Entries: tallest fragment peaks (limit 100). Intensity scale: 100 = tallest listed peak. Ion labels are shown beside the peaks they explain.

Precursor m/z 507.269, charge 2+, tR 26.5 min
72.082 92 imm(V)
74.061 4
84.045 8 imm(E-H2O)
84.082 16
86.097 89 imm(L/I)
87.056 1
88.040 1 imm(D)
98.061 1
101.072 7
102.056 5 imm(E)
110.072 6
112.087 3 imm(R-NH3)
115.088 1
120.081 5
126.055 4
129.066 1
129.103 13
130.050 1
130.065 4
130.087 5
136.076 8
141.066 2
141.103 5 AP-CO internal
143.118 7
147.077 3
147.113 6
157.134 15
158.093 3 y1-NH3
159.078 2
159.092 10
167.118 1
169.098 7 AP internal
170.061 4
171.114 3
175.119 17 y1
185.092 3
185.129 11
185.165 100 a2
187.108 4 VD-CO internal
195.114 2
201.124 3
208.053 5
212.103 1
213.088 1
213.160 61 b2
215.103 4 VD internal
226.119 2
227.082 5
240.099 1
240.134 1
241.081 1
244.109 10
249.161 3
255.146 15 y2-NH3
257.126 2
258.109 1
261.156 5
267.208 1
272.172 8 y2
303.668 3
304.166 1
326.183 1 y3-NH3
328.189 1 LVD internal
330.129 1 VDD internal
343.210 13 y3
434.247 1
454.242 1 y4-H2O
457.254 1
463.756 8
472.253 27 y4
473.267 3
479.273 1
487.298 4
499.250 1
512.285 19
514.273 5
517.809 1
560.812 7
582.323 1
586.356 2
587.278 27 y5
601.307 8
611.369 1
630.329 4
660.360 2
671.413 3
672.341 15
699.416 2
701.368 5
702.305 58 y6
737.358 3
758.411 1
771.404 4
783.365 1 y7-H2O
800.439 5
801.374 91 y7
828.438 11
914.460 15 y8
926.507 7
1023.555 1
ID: VLVDDEAPR
Probability: 0.99
Modifications: none; Molecular formula: C43H72N12O16; Share of listed intensity explained: 67%; Backbone bonds with an ion: 8 of 8; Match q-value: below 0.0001; Residues the ladder does not order: none

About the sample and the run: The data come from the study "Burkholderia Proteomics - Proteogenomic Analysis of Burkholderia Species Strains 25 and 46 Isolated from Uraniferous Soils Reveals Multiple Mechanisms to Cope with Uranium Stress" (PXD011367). Sample species: Burkholderia sp. H5.7(2011). Sample conditions: strain: SRS-46; genome: SAMN08567954; material: cells; treatment: untreated (no uranium); dose: 0 µM uranium; time: 1 day; medium: 4 M medium with 0.04% yeast extract. Proteins were digested with trypsin. Source instrument: Q Exactive.